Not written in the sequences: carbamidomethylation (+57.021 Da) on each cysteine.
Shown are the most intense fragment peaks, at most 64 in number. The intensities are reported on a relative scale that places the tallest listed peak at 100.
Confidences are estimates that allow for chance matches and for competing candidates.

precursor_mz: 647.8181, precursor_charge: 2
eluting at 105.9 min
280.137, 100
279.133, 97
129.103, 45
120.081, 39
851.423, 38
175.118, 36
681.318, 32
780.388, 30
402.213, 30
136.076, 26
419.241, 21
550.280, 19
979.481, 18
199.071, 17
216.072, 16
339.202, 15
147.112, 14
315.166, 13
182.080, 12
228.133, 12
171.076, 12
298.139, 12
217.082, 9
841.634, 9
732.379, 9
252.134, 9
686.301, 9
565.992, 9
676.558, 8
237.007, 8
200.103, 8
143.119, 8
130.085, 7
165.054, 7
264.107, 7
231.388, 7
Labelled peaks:
Imm-F 120.08
y1 175.12
b2-H2O 199.07
b2 217.08
b3-H2O 298.14
internal-SVQ 315.17
y3-NH3 402.21
y3 419.24
y4 550.28
y5 681.32
y6 780.39
y7 851.42
y8 979.48
Match: ESVQAVMMPFR
ID confidence: high
PTMs: none | Formula: C56H91N15O16S2 | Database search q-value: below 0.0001 | Protein's organism: Proteus mirabilis

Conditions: Species listed for the study: Candida albicans and Proteus mirabilis HI4320. Cleavage enzyme: trypsin. MS/MS acquired on Q Exactive HF.